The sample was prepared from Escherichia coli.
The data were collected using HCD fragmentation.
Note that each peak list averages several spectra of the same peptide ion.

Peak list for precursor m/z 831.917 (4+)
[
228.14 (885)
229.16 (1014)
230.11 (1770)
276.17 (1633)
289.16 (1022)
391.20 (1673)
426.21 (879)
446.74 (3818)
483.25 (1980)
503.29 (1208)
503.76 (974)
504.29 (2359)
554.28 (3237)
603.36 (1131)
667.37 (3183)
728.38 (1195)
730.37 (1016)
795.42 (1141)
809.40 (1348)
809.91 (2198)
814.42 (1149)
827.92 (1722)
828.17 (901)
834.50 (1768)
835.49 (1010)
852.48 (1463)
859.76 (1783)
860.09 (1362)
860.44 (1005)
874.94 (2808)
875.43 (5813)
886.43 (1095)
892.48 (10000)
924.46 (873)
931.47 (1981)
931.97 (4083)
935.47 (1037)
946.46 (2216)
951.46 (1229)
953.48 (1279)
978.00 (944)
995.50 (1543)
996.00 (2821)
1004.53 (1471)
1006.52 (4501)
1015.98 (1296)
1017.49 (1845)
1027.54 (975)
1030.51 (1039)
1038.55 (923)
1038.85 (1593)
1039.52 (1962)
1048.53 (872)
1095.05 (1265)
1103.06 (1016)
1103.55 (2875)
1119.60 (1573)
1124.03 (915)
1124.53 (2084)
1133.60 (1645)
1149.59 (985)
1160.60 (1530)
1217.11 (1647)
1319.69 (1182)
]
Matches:
- KVADDAPLMERVEYMLQ(+0.98)SQINPQLAGHGGR - 0.50
- KVADDAPLMERVEYMLQSQ(+0.98)INPQLAGHGGR - 0.25
- KVADDAPLMERVEYMLQSQIN(+0.98)PQLAGHGGR - 0.15
Same sequence; the site is what is uncertain.
Annotated peaks under the best match: y9 (892.48), b15(2+)+i (875.43), y10 (1006.52), b16(2+)+i (931.97), y9(2+) (446.74), y6 (554.28), y7 (667.37), b19(2+) (1103.55), b17(2+) (996.00), b15(2+) (874.94), b14(2+)+i (809.91), b16(2+) (931.47), y5 (483.25), b18(2+) (1039.52), b21(2+) (1217.11), y11 (1119.60), b14(2+) (809.40), b19-NH3(2+) (1095.05), y8 (795.42), b18-H2O(2+) (1030.51), y3 (289.16), y10(2+) (503.76), internal-IN (228.14), b24(3+) (924.46)